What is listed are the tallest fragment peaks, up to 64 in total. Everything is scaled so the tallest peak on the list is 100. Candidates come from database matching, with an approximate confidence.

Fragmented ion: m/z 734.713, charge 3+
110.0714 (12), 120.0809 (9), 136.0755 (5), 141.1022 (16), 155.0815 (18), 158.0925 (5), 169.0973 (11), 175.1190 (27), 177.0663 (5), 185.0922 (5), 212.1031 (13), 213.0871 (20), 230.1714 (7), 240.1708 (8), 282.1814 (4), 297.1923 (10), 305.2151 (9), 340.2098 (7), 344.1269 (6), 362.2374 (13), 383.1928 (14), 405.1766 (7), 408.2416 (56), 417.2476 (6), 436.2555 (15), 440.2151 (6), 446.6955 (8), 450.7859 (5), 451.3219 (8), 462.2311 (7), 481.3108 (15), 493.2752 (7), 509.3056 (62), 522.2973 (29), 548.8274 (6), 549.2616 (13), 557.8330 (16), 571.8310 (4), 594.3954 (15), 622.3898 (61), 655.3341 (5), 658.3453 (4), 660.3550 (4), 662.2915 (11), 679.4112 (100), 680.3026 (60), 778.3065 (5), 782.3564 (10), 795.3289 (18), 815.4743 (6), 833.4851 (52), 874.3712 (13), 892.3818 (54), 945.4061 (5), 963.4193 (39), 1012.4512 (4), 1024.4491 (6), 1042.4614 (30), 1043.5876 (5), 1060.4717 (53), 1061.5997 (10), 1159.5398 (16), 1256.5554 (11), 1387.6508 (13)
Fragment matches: 120.08 is imm F; 141.10 is PA-CO internal; 155.08 is GP internal; 158.09 is y1-NH3; 169.10 is PA internal; 175.12 is y1; 185.09 is PD-CO internal; 212.10 is GPG internal; 213.09 is PD internal; 305.22 is cleaved tag; 344.13 is PDM internal; 362.24 is b1; 446.70 is y8²⁺; 462.23 is y4; 481.31 is a2; 509.31 is b2; 549.26 is y5; 594.40 is a3; 622.39 is b3; 662.29 is y6-H2O; 679.41 is b4; 680.30 is y6; 778.31 is y7-NH3; 782.36 is y16-NH3²⁺; 795.33 is y7; 815.47 is b6-H2O; 833.49 is b6; 874.37 is y8-H2O; 892.38 is y8; 945.41 is y9-H2O; 963.42 is y9; 1042.46 is y10-H2O; 1043.59 is b8; 1060.47 is y10; 1159.54 is y11; 1256.56 is y12
Likeliest peptide: [+304.2071]-GFIGPGID[-18.0106]VPAPDMSTGER
Assignment confidence: 90%
PTMs: a TMTpro tag on the N-terminus and dehydration on D8
Molecular formula: C91[13C]7H153N23[15N]2O30S
Calculated mass: 2201.1111 Da
Intensity explained: 74%
Protein: Glutamate dehydrogenase 1, mitochondrial (GLUD1, P00367)
Position in protein: 213-231
Species: Homo sapiens
Order not fixed by the main ion series: P5-G6, T16-E18

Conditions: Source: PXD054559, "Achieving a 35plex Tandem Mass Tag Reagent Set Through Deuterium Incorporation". Source species: Homo sapiens. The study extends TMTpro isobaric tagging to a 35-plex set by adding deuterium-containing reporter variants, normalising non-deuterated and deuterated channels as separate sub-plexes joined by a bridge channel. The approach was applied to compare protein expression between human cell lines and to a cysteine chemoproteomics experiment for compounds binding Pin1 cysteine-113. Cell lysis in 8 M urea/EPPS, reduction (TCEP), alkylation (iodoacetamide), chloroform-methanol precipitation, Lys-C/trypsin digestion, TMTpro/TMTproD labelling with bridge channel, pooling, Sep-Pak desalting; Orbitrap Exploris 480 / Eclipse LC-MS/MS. Sample conditions: material: cells. Digestion enzyme: trypsin. Fragmented by HCD.